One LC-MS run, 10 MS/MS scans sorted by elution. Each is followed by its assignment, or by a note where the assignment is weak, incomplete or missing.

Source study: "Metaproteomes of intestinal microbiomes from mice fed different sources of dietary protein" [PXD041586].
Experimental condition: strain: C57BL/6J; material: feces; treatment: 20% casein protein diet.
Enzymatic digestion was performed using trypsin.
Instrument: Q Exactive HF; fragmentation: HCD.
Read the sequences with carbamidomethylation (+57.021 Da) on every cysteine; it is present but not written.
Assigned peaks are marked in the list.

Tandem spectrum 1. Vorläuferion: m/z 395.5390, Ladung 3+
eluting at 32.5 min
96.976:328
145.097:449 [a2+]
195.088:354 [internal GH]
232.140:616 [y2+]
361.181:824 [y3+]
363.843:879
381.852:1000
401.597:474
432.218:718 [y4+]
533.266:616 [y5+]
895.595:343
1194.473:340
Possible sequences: {"ATGHVSVTAEGR": "probable, 90%"}
Share of listed intensity explained: 52%
Peptide ends: one end was not made by the enzyme

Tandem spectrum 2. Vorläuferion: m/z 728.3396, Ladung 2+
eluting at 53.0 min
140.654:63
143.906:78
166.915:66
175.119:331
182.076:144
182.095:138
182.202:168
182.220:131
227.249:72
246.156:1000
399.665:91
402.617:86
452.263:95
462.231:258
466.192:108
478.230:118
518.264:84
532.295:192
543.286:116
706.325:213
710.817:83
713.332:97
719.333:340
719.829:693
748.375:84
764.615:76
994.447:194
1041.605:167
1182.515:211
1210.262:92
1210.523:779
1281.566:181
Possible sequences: not identified

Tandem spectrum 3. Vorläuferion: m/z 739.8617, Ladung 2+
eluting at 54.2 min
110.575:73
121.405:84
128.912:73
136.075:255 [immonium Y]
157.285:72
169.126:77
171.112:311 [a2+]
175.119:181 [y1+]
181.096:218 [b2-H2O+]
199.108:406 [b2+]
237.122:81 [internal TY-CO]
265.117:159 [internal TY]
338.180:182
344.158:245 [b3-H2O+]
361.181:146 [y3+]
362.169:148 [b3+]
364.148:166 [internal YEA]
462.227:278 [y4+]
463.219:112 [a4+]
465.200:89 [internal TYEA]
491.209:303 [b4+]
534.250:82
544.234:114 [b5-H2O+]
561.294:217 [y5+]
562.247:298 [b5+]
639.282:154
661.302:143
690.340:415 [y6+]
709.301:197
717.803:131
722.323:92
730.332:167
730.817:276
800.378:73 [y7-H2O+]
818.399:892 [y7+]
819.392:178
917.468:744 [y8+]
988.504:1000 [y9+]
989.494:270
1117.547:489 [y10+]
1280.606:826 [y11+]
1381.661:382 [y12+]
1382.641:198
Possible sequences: {"PTYEAVQEVTGER": "confident, 99%"}
Share of listed intensity explained: 78%

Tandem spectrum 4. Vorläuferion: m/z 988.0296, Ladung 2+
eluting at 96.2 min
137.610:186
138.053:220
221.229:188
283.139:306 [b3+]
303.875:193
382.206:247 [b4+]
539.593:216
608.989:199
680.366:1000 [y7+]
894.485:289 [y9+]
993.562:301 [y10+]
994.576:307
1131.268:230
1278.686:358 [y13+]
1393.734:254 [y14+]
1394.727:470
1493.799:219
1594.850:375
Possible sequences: {"GPQVTVDGEVVTLPVATGHV": "probable, 90%"}
Share of listed intensity explained: 50%
Peptide ends: one end was not made by the enzyme

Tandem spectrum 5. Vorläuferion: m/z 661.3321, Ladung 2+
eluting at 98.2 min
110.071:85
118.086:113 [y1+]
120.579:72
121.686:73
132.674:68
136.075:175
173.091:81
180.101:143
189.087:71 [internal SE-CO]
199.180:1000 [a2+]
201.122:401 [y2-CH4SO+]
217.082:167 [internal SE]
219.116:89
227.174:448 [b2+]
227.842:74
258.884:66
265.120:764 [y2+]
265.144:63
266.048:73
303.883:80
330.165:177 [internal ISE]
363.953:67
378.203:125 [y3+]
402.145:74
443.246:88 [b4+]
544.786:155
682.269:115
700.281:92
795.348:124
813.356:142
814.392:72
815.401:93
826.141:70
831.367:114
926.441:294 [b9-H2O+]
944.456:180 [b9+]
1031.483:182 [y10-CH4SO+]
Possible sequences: {"LISELDDGTLM[+15.9949]V": "probable, 85%"}
Share of listed intensity explained: 64%
Peptide ends: one end was not made by the enzyme

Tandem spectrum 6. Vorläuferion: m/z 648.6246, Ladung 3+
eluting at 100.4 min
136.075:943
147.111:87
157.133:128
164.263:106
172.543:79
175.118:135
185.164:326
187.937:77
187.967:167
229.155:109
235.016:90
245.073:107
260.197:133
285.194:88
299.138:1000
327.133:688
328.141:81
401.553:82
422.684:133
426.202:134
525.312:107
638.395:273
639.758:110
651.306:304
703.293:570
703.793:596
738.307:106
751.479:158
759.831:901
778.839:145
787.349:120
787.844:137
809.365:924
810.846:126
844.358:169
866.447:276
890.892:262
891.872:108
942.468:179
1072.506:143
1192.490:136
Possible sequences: none found

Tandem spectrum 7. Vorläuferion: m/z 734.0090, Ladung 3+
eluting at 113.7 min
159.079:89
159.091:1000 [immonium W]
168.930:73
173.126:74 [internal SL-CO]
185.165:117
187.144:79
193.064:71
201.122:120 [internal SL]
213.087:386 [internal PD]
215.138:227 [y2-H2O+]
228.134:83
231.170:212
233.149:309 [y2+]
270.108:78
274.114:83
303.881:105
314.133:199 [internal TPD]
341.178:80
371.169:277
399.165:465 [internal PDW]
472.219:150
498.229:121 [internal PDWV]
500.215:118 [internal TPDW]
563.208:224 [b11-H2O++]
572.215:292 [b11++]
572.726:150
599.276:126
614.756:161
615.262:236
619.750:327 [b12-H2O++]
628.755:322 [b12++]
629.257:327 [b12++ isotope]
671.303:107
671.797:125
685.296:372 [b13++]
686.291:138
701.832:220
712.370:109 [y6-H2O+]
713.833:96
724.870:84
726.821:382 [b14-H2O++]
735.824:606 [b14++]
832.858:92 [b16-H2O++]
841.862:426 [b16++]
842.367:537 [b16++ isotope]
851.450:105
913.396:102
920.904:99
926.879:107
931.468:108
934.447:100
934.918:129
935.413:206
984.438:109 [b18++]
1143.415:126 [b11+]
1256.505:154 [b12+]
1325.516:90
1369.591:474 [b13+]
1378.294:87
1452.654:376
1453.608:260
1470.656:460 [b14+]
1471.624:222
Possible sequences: {"DGSFHHTCGGSLITPDWVLT": "probable, 90%"}
Share of listed intensity explained: 63%
Peptide ends: one end was not made by the enzyme

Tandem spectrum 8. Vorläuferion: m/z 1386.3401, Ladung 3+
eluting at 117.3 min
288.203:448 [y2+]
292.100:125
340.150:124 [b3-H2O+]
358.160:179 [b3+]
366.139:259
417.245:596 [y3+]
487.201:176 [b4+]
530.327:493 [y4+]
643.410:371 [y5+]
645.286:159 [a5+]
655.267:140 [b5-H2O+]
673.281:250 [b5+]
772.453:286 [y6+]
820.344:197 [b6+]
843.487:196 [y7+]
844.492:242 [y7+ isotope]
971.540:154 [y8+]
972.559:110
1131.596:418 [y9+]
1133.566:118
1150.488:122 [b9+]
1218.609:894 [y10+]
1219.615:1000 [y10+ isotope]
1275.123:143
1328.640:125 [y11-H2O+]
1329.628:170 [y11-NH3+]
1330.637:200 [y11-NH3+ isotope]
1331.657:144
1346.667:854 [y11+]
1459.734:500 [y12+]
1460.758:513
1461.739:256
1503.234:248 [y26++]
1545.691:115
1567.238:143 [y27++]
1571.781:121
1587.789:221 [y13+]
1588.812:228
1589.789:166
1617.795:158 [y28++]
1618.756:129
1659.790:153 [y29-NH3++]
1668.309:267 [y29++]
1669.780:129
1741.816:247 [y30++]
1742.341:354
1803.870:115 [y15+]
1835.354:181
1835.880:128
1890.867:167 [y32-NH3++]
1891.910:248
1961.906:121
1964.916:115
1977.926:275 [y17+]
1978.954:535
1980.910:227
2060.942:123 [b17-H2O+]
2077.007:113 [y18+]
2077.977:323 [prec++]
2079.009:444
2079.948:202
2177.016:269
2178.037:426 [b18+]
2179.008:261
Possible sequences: {"EVEEWFTTQSEELN[+0.9840]KQVVSSSEQLQSCQAEIIELR as its M+2 isotope": "likely, 70%", "EVEEWFTTQSEELNKQ[+0.9840]VVSSSEQLQSCQAEIIELR as its M+2 isotope": "unlikely, 15%"}

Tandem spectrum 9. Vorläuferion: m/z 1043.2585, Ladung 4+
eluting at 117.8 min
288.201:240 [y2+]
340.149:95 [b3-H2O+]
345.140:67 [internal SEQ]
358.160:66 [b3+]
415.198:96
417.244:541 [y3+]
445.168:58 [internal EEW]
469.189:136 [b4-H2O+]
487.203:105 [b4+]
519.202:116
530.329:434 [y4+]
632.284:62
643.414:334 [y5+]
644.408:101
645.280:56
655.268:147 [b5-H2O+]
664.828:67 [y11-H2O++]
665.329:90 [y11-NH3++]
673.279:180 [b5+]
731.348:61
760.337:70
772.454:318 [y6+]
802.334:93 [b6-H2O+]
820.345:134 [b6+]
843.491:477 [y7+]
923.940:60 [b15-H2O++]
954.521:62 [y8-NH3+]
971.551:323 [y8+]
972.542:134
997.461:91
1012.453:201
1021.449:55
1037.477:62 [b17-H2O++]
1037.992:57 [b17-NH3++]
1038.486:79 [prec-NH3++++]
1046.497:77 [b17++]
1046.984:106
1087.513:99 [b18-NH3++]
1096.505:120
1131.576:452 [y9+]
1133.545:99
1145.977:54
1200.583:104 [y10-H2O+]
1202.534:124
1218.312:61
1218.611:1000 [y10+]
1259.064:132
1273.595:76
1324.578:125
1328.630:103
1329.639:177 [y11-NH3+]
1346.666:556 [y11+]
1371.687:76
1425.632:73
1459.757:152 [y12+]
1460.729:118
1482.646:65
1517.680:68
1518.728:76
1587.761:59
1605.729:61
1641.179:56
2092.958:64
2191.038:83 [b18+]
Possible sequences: {"EVEEWFTTQTEELNKQVVSSSEQLQSCQAEIIELR as its M+2 isotope": "likely, 80%", "EVEEWFTTQTEELN[+0.9840]KQVVSSSEQLQSCQAEIIELR as its M+1 isotope": "unlikely, 10%"}

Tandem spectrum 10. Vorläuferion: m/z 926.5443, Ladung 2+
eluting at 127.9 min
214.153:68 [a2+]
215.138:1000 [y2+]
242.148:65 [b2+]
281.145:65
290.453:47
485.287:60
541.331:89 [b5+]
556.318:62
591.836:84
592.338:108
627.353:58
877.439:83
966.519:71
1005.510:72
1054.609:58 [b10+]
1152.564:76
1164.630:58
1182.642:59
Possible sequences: {"QLSIVVTALEGAAATLVPV": "possible, 60%"}